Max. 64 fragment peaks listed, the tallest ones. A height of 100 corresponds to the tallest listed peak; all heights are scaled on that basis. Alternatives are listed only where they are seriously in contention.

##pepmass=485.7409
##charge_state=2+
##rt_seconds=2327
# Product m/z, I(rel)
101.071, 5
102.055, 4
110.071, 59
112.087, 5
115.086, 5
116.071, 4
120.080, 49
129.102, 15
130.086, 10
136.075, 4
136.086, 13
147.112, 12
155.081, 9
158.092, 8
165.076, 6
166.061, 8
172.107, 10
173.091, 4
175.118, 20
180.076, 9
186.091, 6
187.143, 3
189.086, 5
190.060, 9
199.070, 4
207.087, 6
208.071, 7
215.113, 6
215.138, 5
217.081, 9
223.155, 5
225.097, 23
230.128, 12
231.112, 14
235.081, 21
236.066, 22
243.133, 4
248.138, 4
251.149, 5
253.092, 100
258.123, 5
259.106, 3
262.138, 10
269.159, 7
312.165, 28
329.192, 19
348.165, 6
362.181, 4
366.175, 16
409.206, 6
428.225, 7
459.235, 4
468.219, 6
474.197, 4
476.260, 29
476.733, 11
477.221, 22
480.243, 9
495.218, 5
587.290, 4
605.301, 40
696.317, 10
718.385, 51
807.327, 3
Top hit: DHLEFPGR (confident, 99%)
Molecular formula: C43H63N13O13
Precursor error: +0.4 ppm
Explained intensity: 67%
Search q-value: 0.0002
Measured neutral mass: 969.467 Da
Residues the ladder does not order: P6-G7
Labelled peaks:
102.055	imm(E)
110.071	imm(H)
112.087	imm(R-NH3)
120.080	imm(F)
155.081	internal PG
158.092	y(1)-NH3
175.118	y(1)
215.113	y(2)-NH3
215.138	internal LE-CO
223.155	internal HL-CO
225.097	a(2)
235.081	b(2)-H2O
243.133	internal LE
251.149	internal HL
253.092	b(2)
312.165	y(3)-NH3
329.192	y(3)
348.165	b(3)-H2O
366.175	b(3)
428.225	y(7)^2
459.235	y(4)-NH3
476.260	y(4)
476.733	prec-H2O^2
477.221	prec-NH3^2
495.218	b(4)
587.290	y(5)-H2O
605.301	y(5)
718.385	y(6)

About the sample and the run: The sample originates from Brugia malayi. Experimental condition: material: microfilariae; time: microfilariae; treatment: PNGase F deglycosylation in 18O water; extract: total tryptic peptides (no enrichment). Protease: trypsin. The fragmentation method was HCD, and the measurements were made on Q Exactive.